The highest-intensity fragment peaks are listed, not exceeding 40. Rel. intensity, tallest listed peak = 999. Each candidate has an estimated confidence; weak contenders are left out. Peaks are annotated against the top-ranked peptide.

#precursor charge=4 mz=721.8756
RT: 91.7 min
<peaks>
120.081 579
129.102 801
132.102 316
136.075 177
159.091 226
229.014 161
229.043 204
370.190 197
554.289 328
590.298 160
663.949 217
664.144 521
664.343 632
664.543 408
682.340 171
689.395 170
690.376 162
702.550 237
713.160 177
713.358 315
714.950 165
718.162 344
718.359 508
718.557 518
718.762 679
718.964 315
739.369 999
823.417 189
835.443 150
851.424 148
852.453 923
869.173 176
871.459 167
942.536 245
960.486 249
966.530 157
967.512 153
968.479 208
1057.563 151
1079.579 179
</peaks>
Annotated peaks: [(120.081, "imm. F"), (132.102, "y1"), (159.091, "imm. W"), (370.190, "b8^2+"), (554.289, "b6"), (664.343, "b7-H2O"), (689.395, "y6"), (739.369, "b8"), (852.453, "b9"), (942.536, "y9"), (1057.563, "y10"), (1079.579, "b11")]
Shortlist: {"KGDGPVQGIINFEQKESN(deam)GPVKVWGSI": "85%", "none of these": "15%"}
Calculated mass: 2883.4767 Da; Matched intensity: 39%; Cleavages seen: 8 of 26; Observed mass: 2883.473 Da; Order not fixed by the main ion series: K1-V6, Q7-G8, I10-N11, F12-S17, G19-V21, K22-S26

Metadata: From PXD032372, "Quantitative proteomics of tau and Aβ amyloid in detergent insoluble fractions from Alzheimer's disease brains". Origin (species): Homo sapiens. 1% sarkosyl extraction of frontal cortex, 100,000g pellet, trypsin or Lys-N digestion, stable isotope labelled standards, label-free LC-MS/MS on Orbitrap. Sample conditions: material: frontal cortex; clinical group: Alzheimer's disease. For digestion, Lys-N was used. Setup: Orbitrap Eclipse, HCD.